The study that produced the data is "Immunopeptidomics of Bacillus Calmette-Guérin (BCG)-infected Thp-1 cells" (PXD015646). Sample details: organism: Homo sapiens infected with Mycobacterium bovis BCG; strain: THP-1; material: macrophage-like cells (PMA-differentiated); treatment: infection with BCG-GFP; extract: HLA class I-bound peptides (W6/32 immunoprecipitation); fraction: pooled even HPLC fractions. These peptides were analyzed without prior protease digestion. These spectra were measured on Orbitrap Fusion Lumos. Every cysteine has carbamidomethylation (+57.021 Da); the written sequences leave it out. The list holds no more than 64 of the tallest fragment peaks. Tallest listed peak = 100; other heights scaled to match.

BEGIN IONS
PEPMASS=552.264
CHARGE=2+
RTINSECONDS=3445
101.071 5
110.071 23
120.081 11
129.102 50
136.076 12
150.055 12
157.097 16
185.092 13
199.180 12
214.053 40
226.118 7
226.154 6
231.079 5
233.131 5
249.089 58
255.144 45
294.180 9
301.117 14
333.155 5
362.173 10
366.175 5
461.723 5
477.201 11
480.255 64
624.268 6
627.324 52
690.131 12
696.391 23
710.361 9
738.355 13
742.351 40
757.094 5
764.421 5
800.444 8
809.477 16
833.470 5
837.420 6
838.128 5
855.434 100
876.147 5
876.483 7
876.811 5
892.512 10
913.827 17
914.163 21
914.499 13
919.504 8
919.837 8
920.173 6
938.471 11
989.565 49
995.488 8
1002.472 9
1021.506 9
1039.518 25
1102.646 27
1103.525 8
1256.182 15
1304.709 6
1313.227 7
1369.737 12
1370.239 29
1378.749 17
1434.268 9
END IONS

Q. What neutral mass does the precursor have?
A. 1102.513 Da [(m/z − 1.00728) × 2].

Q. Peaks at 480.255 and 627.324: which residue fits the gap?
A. Taking the difference yields 147.069, in agreement with phenylalanine (F), residue mass 147.068.

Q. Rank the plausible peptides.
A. TM[Oxidation]LDFPQHV (confidence 99%)

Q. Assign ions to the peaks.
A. imm Q (101.071), imm H (110.071), imm F (120.081), b2-CH4SO (185.092), internal PQ (226.118), b2-H2O (231.079), b2 (249.089), y2 (255.144), b3 (362.173), y3-NH3 (366.175), b4 (477.201), y4 (480.255), b5 (624.268), y5 (627.324), y6 (742.351), y7-H2O (837.420), y7 (855.434), y8-CH4SO (938.471), y8 (1002.472)
Probably mixed in: LPKEDLIKF/2 at m/z 551.83, with y2 (294.180), b6 (696.391), y6 (764.421), b7 (809.477), y7 (892.512), y8 (989.565)